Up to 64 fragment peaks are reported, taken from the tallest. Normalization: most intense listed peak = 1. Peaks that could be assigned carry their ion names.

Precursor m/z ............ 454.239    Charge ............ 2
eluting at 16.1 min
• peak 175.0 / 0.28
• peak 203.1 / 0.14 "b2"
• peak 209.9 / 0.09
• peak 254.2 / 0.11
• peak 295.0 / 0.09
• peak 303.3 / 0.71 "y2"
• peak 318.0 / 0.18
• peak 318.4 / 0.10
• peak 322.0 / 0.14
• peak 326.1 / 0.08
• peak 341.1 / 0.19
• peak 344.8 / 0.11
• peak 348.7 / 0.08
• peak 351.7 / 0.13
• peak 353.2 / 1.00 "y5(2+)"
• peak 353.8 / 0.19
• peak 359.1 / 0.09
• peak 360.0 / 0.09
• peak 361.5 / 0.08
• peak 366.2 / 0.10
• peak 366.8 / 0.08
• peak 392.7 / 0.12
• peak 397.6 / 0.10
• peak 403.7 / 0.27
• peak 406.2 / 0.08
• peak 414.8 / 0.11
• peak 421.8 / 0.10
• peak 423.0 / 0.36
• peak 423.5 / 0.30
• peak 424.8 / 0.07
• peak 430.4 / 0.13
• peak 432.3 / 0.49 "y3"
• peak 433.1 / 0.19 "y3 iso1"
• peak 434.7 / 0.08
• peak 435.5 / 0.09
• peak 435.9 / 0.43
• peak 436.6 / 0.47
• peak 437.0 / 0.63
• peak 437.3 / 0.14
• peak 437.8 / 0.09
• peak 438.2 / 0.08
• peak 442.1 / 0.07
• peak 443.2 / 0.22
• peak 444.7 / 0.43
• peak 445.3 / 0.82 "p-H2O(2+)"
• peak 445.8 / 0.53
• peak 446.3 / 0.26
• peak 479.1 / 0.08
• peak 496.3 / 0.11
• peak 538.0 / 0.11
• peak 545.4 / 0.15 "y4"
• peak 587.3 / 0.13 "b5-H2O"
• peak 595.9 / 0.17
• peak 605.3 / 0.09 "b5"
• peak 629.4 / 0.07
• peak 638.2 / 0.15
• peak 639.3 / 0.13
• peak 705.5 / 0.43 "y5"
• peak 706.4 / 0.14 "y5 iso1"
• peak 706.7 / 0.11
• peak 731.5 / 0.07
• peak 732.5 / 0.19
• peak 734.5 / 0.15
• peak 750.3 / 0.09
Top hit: TTC(+57.02)IEKR
Confidence: 98%
Mods: carbamidomethylation on C3
Calculated monoisotopic mass: 906.4593 Da
Intensity explained: 33%
Backbone bonds with an ion: 4 of 6
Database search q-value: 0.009
Observed mass: 906.463 Da
Order not shown by the fragments: K6-R7

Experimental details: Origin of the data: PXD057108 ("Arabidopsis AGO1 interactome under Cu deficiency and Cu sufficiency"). The sample was prepared from Arabidopsis thaliana. The study searches for proteins interacting with ARGONAUTE 1 (AGO1) in Arabidopsis seedlings grown under copper deficiency or copper sufficiency. Twin-Strep-tagged AGO1 complexes from independent transgenic lines were affinity purified and identified by tandem MS, with a TST-GFP line as a control for nonspecific binding. Sample details: strain: Col-0; material: seedlings; time: 12 days growth; extract: Strep-Tactin affinity purification of TST-AGO1 complexes. The digesting enzyme was trypsin. Fragmentation by CID; spectra measured on Orbitrap Fusion. Fragment m/z values are accurate only to about 0.5.